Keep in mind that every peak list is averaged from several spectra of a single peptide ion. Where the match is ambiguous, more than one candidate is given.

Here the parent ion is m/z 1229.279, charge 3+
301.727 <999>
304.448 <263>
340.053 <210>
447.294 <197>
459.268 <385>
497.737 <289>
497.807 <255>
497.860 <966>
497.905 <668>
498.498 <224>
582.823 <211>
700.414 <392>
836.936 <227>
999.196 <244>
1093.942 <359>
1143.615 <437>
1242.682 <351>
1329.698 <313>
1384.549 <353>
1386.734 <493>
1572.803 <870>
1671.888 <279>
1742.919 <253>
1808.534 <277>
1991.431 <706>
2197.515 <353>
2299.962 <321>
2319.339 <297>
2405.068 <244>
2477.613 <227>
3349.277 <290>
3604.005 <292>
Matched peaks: y4+ (459.268), y6+ (700.414), y11+ (1242.682), y12+ (1329.698), y13+ (1386.734), y15+ (1572.803), y16+ (1671.888), y17+ (1742.919)
Match: TTVN[Deamidated]GGTVHFKGEVVNAAC[Carbamidomethyl]AVDAGSVDQTVQLGQVR [0.70]; TTVNGGTVHFKGEVVN[Deamidated]AAC[Carbamidomethyl]AVDAGSVDQTVQLGQVR [0.15]
The site of the modification is ambiguous.
Taxon: Escherichia coli

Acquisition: This sample is of Escherichia coli origin. These are HCD spectra.